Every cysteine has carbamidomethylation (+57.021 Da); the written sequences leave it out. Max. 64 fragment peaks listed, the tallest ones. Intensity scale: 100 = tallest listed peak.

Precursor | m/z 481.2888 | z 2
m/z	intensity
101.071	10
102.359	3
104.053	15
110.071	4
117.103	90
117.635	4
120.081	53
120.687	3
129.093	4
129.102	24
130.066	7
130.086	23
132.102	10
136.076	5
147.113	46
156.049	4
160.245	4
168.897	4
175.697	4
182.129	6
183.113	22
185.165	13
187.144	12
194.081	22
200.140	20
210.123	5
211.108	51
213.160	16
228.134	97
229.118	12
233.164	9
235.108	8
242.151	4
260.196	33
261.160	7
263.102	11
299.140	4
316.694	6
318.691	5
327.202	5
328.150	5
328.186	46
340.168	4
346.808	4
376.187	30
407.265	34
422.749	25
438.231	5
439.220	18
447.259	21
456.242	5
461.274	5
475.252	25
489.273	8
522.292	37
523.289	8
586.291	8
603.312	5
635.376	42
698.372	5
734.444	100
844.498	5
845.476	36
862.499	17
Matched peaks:
101.07	immonium Q
120.08	immonium F
129.10	y1-H2O
130.09	y1-NH3
147.11	y1
185.17	internal VL-CO
200.14	a2
210.12	b2-H2O
211.11	b2-NH3
213.16	internal VL
228.13	b2
229.12	internal LD
233.16	internal FI-CO
235.11	internal DF-CO
260.20	y2
261.16	internal FI
263.10	internal DF
327.20	b3
328.19	internal VLD
376.19	internal LDF
407.27	y3
422.75	y7-H2O²⁺
456.24	internal QVLD
475.25	internal VLDF
489.27	internal LDFI
522.29	y4
635.38	y5
734.44	y6
844.50	y7-H2O
845.48	y7-NH3
862.50	y7
Call: VQVLDFIK 0.99
Formula: C46H76N10O12 | Precursor error: -1.4 ppm | Bond coverage: 7 of 7 | Residues the ladder does not order: none

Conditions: Digestion: trypsin. These are HCD spectra acquired on Q Exactive HF.